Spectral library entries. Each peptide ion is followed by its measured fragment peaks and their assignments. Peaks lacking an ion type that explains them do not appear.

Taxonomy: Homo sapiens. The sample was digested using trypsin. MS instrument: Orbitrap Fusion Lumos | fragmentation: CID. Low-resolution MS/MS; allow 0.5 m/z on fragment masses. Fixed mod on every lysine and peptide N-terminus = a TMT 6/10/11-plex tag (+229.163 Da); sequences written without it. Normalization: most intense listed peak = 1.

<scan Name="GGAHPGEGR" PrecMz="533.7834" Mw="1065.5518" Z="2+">
<peak_mz>232.3 344.1 387.0 401.0 415.0 418.1 498.1 515.1 524.8 552.1 652.2 807.3 835.2 836.3</peak_mz>
<y>0.32 0.11 0.08 0.07 0.16 0.08 0.13 0.23 1.00 0.44 0.09 0.06 0.34 0.08</y>
<assignment>"y2" "b2" "a3" "y4-NH3" "b3" "y4" "y5-NH3" "y5" "p-H2O 2+" "b4" "y6" "a7" "b7" "b7 isotope"</assignment>
</scan>
Chance of being right: 99%

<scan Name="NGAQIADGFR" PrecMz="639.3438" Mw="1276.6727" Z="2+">
<peak_mz>344.1 362.0 379.1 380.0 401.1 472.2 477.0 494.0 565.1 600.1 630.6 678.2 713.3 784.3 806.1 877.2 882.2 899.3 900.4 934.3 956.3</peak_mz>
<y>0.14 0.04 0.89 0.10 0.03 0.05 0.03 0.03 0.04 0.13 0.53 0.04 0.12 0.08 0.03 0.02 0.05 1.00 0.23 0.07 0.07</y>
<assignment>"b1" "y3-NH3" "y3" "y3 isotope" "b2" "b3" "y4-NH3" "y4" "y5" "b4" "p-H2O 2+" "y6" "b5" "b6" "y7" "y8" "b7-NH3" "b7" "b7 isotope" "y9" "b8"</assignment>
</scan>
Chance of being right: 99%

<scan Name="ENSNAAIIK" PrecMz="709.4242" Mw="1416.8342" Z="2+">
<peak_mz>331.2 359.0 376.1 377.0 473.2 489.2 602.3 673.3 700.7 744.3 745.3 816.2 817.2 858.3 929.3 930.3 945.4 1042.3 1043.2 1059.3</peak_mz>
<y>0.08 0.12 0.34 0.07 0.13 0.26 0.14 0.18 1.00 0.08 0.14 0.21 0.09 0.08 0.29 0.10 0.10 0.23 0.12 0.11</y>
<assignment>"a1" "b1" "y1" "y1 isotope" "b2" "y2" "y3" "y4" "p-H2O 2+" "y5" "b5" "b6" "b6 isotope" "y6" "b7" "b7 isotope" "y7" "b8" "b8 isotope" "y8"</assignment>
</scan>
Chance of being right: 99%

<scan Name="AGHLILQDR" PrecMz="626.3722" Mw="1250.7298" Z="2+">
<peak_mz>273.2 301.2 358.1 361.2 417.9 467.1 481.8 495.1 496.2 531.1 539.2 617.4 644.2 721.3 722.3 757.3 834.3 894.3 951.4 952.4 962.5 1077.4 1078.4</peak_mz>
<y>0.13 0.12 0.13 0.13 0.19 0.09 0.13 0.23 0.09 0.19 0.22 1.00 0.15 0.45 0.11 0.17 0.27 0.13 0.25 0.11 0.12 0.86 0.32</y>
<assignment>"a1" "b1" "b2" "b5 2+" "y3 or b6 2+" "a3" "b7 2+" "b3" "b3 isotope" "y4" "b8 2+" "p-H2O 2+" "y5" "b5" "b5 isotope" "y6" "b6" "y7" "y8" "y8 isotope" "b7" "b8" "b8 isotope"</assignment>
</scan>
Chance of being right: 99%